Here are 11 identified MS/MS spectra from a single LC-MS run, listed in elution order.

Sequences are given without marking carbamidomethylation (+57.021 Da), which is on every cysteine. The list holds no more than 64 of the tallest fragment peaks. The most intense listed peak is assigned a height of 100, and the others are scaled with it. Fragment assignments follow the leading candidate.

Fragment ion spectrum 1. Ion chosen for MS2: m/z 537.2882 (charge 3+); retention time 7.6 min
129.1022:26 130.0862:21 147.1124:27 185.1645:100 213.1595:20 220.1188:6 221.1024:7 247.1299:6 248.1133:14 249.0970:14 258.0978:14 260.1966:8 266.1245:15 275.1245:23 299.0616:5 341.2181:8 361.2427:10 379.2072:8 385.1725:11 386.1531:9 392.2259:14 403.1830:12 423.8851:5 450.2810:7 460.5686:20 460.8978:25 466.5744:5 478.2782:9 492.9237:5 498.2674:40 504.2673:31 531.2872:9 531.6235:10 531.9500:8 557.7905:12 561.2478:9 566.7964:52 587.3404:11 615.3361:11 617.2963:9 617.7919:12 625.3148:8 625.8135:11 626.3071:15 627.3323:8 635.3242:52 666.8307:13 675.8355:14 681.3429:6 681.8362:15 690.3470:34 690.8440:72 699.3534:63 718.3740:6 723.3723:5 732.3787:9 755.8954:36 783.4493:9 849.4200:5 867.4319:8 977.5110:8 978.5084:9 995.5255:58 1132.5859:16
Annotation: y1 +K = 147.1124; y2 +L = 260.1966; y3 +T = 361.2427; y6 +RHE = 783.4493; y6^2 = 392.2259; y8 +PD = 995.5255; y8^2 = 498.2674; y9 +H = 1132.5859; y9^2 = 566.7964; y10^2 +H = 635.3242; y10^3 = 423.8851; y11^2 +Q = 699.3534; y11^3 = 466.5744; y12^2 +I = 755.8954; y12^3 = 504.2673; b2 +VI = 213.1595; b3 +Q = 341.2181; b4 +H = 478.2782; b5 +H = 615.3361; b10^2 = 625.3148; b11^2 +T = 675.8355; b12^2 +L = 732.3787; y1-H2O = 129.1022; y1-NH3 = 130.0862; y8-H2O = 977.5110; y8-NH3 = 978.5084; y9-H2O^2 = 557.7905; y11-H2O^2 = 690.3470; y11-NH3^2 = 690.8440; b11-H2O^2 = 666.8307; b12-H2O^2 = 723.3723; a2 = 185.1645; a4 = 450.2810; a5 = 587.3404; p-H2O^3 = 531.2872; int. HH-CO = 247.1299; int. QH = 266.1245; int. HH = 275.1245; int. IQH = 379.2072; int. QHH = 403.1830; p-H2O^3 M+1 = 531.6235; b10^2 M+1 = 625.8135
Putative peptide: VIQHHPDRHETLK
Probability: 0.99
Species: Homo sapiens

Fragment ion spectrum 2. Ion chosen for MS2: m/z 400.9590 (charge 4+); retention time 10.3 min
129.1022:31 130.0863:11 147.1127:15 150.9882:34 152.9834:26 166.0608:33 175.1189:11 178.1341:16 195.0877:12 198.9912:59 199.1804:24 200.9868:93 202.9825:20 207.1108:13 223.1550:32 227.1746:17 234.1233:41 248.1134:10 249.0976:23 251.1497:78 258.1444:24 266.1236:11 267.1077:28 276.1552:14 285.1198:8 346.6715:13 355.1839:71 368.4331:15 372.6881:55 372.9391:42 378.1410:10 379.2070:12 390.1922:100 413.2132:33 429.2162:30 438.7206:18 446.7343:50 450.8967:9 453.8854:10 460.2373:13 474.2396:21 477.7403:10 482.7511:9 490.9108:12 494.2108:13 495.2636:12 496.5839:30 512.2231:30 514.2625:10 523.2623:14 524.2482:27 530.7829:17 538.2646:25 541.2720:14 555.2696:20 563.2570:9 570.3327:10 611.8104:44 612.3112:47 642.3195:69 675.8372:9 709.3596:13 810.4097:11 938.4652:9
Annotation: y1 +K = 147.1127; y2 +E = 276.1552; y3 +H = 413.2132; y3^2 = 207.1108; y4 +Q = 541.2720; y5 +A = 612.3112; y6 +P = 709.3596; y6^2 = 355.1839; y9^2 +ERD = 555.2696; y10^2 +I = 611.8104; y12^2 +GA = 675.8372; y12^3 = 450.8967; y13^3 +H = 496.5839; y13^4 = 372.6881; b2 +LH = 251.1497; b4 +GA = 379.2070; b8^2 = 446.7343; b9^2 +P = 495.2636; b10^2 +A = 530.7829; y1-H2O = 129.1022; y1-NH3 = 130.0863; y2-H2O = 258.1444; y4-H2O = 523.2623; y4-NH3 = 524.2482; y6-NH3^2 = 346.6715; a2 = 223.1550; int. HGA = 266.1236; int. IERD = 514.2625; int. PAQHE = 563.2570; y13^4 M+1 = 372.9391
Putative peptide: LHGAIERDPAQHEK
Probability: 0.99
Species: Homo sapiens

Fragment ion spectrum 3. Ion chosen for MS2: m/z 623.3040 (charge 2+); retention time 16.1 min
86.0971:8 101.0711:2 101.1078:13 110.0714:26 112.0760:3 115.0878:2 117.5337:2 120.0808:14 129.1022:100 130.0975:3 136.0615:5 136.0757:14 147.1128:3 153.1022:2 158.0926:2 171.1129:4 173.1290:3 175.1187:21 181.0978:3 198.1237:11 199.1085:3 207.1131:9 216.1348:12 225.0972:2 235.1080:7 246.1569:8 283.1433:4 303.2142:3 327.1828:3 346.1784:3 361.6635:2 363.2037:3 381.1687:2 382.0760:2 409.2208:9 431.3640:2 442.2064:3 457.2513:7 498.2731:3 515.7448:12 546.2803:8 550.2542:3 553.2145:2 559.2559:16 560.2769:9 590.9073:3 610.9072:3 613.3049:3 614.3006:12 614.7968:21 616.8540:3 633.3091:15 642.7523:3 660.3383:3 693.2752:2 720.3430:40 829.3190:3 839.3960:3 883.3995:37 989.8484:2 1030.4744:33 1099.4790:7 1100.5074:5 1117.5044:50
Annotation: y1 +R = 175.1187; y2 +A = 246.1569; y3 +Y = 409.2208; y4 +H = 546.2803; y5 +S = 633.3091; y6 +S = 720.3430; y7 +Y = 883.3995; y7^2 = 442.2064; y8 +F = 1030.4744; y8^2 = 515.7448; y9 +S = 1117.5044; y9^2 = 559.2559; b2 +KS = 216.1348; b3 +F = 363.2037; b5 +YS = 613.3049; y1-NH3 = 158.0926; y9-H2O^2 = 550.2542; b2-H2O = 198.1237; b2-NH3 = 199.1085; b3-NH3 = 346.1784; a1 = 101.1078; p-H2O^2 = 614.3006; p-NH3^2 = 614.7968; int. SF-CO = 207.1131; int. SH = 225.0972; int. SF = 235.1080; immonium H = 110.0714; immonium F = 120.0808; immonium Y = 136.0757
Putative peptide: KSFYSSHYAR
Probability: 0.99
Species: Homo sapiens

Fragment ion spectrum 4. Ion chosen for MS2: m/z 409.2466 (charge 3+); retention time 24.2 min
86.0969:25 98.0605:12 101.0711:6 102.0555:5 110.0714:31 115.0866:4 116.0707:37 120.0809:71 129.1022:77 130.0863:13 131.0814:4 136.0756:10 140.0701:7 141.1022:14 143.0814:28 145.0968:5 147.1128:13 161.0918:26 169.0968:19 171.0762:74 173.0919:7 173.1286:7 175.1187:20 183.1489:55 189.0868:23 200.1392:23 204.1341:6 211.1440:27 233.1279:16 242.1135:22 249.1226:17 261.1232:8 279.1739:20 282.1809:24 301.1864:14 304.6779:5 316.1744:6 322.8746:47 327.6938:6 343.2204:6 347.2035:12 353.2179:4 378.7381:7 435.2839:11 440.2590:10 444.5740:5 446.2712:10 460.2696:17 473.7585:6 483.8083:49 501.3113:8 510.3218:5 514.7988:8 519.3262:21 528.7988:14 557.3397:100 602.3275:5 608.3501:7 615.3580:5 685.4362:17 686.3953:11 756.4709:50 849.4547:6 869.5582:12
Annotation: y1 +R = 175.1187; y3 +AT = 347.2035; y5 +PL = 557.3397; y5^2 = 279.1739; y6 +K = 685.4362; y6^2 = 343.2204; y7 +A = 756.4709; y7^2 = 378.7381; y8 +I = 869.5582; y8^2 = 435.2839; y9^2 +P = 483.8083; y9^3 = 322.8746; y10^2 +A = 519.3262; b2 +ST = 189.0868; y10-H2O^2 = 510.3218; b2-H2O = 171.0762; b3-H2O = 242.1135; a2 = 161.0918; int. AP-CO = 141.1022; int. TA-CO = 145.0968; int. AP = 169.0968; int. TA = 173.0919; int. PI-CO = 183.1489; int. AK = 200.1392; int. PI = 211.1440; int. API = 282.1809; int. APIA = 353.2179; immonium L/I = 86.0969
Putative peptide: STAPIAKPLATR
Probability: 0.99
Species: Homo sapiens

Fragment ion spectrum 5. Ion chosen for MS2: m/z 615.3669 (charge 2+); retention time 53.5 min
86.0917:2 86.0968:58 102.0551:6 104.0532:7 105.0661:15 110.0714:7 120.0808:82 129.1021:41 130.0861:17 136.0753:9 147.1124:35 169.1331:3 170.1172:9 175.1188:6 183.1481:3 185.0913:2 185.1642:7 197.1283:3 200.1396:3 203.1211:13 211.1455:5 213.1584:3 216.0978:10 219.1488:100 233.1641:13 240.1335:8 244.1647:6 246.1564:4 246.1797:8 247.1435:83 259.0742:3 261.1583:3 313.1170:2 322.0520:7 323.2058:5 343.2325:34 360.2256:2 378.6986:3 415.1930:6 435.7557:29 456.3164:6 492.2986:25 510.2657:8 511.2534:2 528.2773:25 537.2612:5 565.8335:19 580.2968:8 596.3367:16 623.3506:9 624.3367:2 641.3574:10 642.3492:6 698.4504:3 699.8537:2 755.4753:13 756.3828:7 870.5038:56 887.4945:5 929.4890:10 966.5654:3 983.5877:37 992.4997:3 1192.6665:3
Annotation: y1 +K = 147.1124; y2 +V = 246.1797; y3 +P = 343.2325; y4 +L = 456.3164; y6 +NK = 698.4504; y7 +G = 755.4753; y8 +N[Deamidated] = 870.5038; y8^2 = 435.7557; y9 +L = 983.5877; y9^2 = 492.2986; y10^2 +F = 565.8335; b2 +VF = 247.1435; b3 +L = 360.2256; b8 = 887.4945; y1-H2O = 129.1021; y1-NH3 = 130.0861; y9-NH3 = 966.5654; b7-H2O^2 = 378.6986; a2 = 219.1488; int. PV-CO = 169.1331; int. LP-CO = 183.1481; int. PV = 197.1283; int. LP = 211.1455; int. FL-CO = 233.1641; int. FL = 261.1583; int. N[Deamidated]GNK = 415.1930; immonium L/I = 86.0968; immonium F = 120.0808
Putative peptide: VFLN[Deamidated]GNKLPVK
Probability: 0.99
Species: Homo sapiens

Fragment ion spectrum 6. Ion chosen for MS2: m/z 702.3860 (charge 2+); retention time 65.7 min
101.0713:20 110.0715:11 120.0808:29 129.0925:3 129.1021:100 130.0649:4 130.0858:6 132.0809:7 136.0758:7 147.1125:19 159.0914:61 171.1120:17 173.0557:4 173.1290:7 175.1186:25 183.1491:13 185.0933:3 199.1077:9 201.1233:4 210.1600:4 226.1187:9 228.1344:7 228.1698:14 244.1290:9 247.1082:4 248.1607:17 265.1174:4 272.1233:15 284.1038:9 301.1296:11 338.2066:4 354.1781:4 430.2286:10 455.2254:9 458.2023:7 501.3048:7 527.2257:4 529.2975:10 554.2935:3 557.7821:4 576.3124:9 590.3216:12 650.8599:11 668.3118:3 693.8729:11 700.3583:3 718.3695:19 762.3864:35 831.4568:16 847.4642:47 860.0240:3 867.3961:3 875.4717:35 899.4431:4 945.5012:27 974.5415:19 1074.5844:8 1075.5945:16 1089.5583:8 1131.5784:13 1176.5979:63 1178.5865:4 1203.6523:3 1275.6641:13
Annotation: y1 +R = 175.1186; y5 = 576.3124; y6 +W = 762.3864; y7 +I = 875.4717; y8 +V = 974.5415; y9 +D = 1089.5583; y10 +S = 1176.5979; y11 +V = 1275.6641; b2 +KV = 228.1698; b4 +SD = 430.2286; b5 +V = 529.2975; b2-H2O = 210.1600; a5 = 501.3048; p-NH3^2 = 693.8729; immonium W = 159.0914
Putative peptide: KVSDVIWNSLSR
Probability: 0.99
Species: Homo sapiens

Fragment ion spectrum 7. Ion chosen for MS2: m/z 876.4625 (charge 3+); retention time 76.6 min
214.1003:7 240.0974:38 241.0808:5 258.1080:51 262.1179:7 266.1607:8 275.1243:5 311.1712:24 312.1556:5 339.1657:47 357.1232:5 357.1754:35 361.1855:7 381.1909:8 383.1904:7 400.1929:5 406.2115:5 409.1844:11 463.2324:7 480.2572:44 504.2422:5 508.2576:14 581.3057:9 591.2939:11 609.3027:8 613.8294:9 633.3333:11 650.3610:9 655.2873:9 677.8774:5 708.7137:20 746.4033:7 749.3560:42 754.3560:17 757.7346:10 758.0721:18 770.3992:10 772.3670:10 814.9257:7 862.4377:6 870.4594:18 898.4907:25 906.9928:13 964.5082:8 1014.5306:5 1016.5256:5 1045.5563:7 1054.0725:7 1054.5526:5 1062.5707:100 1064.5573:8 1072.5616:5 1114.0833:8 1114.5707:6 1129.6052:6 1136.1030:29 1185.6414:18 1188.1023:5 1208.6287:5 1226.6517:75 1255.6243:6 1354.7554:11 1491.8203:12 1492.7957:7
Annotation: y4 = 480.2572; y7 +PGD = 749.3560; y8 +L = 862.4377; y10 +PL = 1072.5616; y11 +G = 1129.6052; y12 +P = 1226.6517; y12^2 = 613.8294; y13 +K = 1354.7554; y13^2 = 677.8774; y14 +H = 1491.8203; y14^2 = 746.4033; y15^2 +H = 814.9257; y17^2 +AL = 906.9928; y18^2 +D = 964.5082; y20^2 +PV = 1062.5707; y21^2 +F = 1136.1030; y21^3 = 757.7346; y22^2 +V = 1185.6414; b2 +EQ = 258.1080; b3 +V = 357.1754; b4 +F = 504.2422; y4-NH3 = 463.2324; y10-H2O = 1054.5526; y12-H2O = 1208.6287; y17-NH3^2 = 898.4907; y20-NH3^2 = 1054.0725; b2-H2O = 240.0974; b2-NH3 = 241.0808; b3-H2O = 339.1657; b11-H2O = 1255.6243; p-H2O^3 = 870.4594; int. HK = 266.1607; int. HH = 275.1243; int. PVD = 312.1556; int. PVDA = 383.1904; int. PVDALH = 633.3333; y21^3 M+1 = 758.0721
Putative peptide: EQVFPVDALHHKPGPLLPGDSAFR
Probability: 0.99
Species: Homo sapiens

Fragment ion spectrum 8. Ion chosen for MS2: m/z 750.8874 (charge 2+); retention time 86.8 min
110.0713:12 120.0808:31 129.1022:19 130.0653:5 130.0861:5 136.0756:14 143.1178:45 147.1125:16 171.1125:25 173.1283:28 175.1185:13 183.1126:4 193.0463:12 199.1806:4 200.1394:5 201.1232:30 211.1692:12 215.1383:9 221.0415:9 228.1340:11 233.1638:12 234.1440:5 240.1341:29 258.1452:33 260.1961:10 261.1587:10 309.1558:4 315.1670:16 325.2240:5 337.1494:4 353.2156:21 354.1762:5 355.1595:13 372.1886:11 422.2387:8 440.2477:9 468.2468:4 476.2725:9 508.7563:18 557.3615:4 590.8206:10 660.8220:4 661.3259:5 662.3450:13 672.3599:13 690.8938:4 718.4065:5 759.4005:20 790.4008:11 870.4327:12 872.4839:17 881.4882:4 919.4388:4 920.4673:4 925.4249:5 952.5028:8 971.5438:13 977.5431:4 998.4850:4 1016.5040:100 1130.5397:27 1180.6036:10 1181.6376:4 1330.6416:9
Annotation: y1 +K = 147.1125; y2 +L = 260.1961; y4 +SQ[Deamidated] = 476.2725; y5 +W = 662.3450; y6 +Q = 790.4008; y7 +E = 919.4388; y8 +P = 1016.5040; y8^2 = 508.7563; y9 +N = 1130.5397; y11 +SL = 1330.6416; b2 +GI = 171.1125; b3 +S = 258.1452; y1-H2O = 129.1022; y1-NH3 = 130.0861; y8-H2O = 998.4850; b3-H2O = 240.1341; b4-H2O = 353.2156; b5-NH3 = 468.2468; a2 = 143.1178; int. IS-CO = 173.1283; int. IS-H2O = 183.1126; int. LN-CO = 200.1394; int. IS = 201.1232; int. LN = 228.1340; int. SLN = 315.1670; int. PEQ-H2O = 337.1494; int. PEQ = 355.1595
Putative peptide: GISLNPEQWSQ[Deamidated]LK
Probability: 0.99
Species: Homo sapiens

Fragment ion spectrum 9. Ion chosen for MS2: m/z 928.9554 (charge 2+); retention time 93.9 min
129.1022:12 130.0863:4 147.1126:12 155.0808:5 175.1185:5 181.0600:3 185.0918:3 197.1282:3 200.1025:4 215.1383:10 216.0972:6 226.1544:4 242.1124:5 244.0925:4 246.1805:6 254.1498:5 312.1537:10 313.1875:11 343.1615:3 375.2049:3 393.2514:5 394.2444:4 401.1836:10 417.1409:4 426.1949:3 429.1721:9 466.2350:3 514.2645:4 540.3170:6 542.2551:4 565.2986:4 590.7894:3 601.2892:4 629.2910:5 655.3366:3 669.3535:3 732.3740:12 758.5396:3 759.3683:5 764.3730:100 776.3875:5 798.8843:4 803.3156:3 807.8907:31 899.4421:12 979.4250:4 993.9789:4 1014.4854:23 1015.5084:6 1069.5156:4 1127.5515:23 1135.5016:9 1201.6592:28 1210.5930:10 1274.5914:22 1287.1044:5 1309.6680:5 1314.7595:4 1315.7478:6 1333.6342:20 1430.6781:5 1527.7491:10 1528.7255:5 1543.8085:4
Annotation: y1 +K = 147.1126; y2 +V = 246.1805; y3 +F = 393.2514; y4 +F = 540.3170; y5 +E = 669.3535; y7 +TE = 899.4421; y8 +D = 1014.4854; y9 +I = 1127.5515; y10 +M[Oxidation] = 1274.5914; y12 +GV = 1430.6781; y13 +P = 1527.7491; y13^2 = 764.3730; y14^2 +S = 807.8907; y1-H2O = 129.1022; y1-NH3 = 130.0863; y10-CH4SO = 1210.5930; y10-NH3^2 = 629.2910; y11-CH4SO = 1309.6680; y13-CH4SO^2 = 732.3740; y14-H2O^2 = 798.8843; b3-H2O = 312.1537; b5-H2O = 466.2350; b6-H2O = 565.2986; a2 = 215.1383; int. PG = 155.0808; int. SP = 185.0918; int. SPG = 242.1124; int. PGV = 254.1498; int. PGVM[Oxidation] = 401.1836; int. PGVM[Oxidation]I = 514.2645
Putative peptide: EISPGVM[Oxidation]IDTEEFFVK
Probability: 0.99
Species: Homo sapiens

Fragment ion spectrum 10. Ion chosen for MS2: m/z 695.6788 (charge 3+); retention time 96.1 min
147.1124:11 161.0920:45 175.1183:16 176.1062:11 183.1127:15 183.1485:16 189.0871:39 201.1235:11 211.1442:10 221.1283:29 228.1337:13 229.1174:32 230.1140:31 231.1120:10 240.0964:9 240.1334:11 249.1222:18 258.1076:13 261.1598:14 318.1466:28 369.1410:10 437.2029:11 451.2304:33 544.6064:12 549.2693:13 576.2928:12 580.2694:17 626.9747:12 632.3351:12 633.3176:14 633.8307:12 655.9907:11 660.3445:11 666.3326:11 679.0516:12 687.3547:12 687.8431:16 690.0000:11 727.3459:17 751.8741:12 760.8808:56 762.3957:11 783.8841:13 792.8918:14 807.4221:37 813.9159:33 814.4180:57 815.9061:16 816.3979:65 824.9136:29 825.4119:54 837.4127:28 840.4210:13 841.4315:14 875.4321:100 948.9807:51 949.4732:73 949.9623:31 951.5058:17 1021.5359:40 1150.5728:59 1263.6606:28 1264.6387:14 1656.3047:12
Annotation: y1 +R = 175.1183; y3 +FE = 451.2304; y4 +E = 580.2694; y6 +EK = 837.4127; y8 +AL = 1021.5359; y9 +E = 1150.5728; y10 +I = 1263.6606; y10^2 = 632.3351; y12^2 +EQ = 760.8808; y13^2 +Q = 824.9136; y14^2 +T = 875.4321; y15^2 +F = 948.9807; b2 +TS = 189.0871; b4 +FT = 437.2029; y11-H2O^2 = 687.3547; y11-NH3^2 = 687.8431; y12-H2O^2 = 751.8741; y13-H2O^2 = 815.9061; y13-NH3^2 = 816.3979; b3-H2O = 318.1466; a2 = 161.0920; p-NH3^3 = 690.0000; int. FT-CO = 221.1283; int. TQ = 230.1140; int. FT-H2O = 231.1120; int. QE-H2O = 240.0964; int. FT = 249.1222; int. QE = 258.1076; y13^2 M+1 = 825.4119
Putative peptide: TSFTQEQIEALEKEFER
Probability: 0.99
Species: Homo sapiens

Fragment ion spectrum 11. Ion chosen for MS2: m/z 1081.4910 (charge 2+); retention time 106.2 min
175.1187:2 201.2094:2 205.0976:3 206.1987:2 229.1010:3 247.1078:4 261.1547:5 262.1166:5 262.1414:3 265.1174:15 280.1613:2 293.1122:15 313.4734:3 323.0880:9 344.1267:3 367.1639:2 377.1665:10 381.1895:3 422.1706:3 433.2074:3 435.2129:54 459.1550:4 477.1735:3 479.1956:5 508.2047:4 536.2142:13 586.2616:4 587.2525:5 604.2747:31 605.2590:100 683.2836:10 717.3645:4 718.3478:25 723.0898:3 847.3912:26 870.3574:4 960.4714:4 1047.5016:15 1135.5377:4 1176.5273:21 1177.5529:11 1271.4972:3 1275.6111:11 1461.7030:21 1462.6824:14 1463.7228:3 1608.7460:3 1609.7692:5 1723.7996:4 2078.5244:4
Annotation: y2 +N[Deamidated]K = 262.1414; y3 +D = 377.1665; y4 +M = 508.2047; y5 +P = 605.2590; y6 +L = 718.3478; y7 +E = 847.3912; y8 +I = 960.4714; y9 +S = 1047.5016; y10 +E = 1176.5273; y11 +V = 1275.6111; y14 +FGE = 1608.7460; b2 +EY = 293.1122; y5-H2O = 587.2525; b3-H2O = 422.1706; b4-H2O = 479.1956; b5-H2O = 536.2142; b6-H2O = 683.2836; a2 = 265.1174; int. FG = 205.0976; int. PM = 229.1010; int. FGG = 262.1166; int. PMD = 344.1267; int. FGEV = 433.2074; int. PMDN[Deamidated] = 459.1550
Putative peptide: EYFGGFGEVESIELPMDN[Deamidated]K
Probability: 0.90
Species: Homo sapiens

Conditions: This one is from Homo sapiens. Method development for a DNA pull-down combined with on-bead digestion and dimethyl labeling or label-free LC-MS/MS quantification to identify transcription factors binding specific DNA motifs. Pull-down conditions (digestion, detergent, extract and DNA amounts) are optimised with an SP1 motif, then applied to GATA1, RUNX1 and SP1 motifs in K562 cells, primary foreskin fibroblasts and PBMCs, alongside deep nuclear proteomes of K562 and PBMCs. Sample details: method: label-free. The protease used was trypsin. The technique used to fragment the peptides was HCD.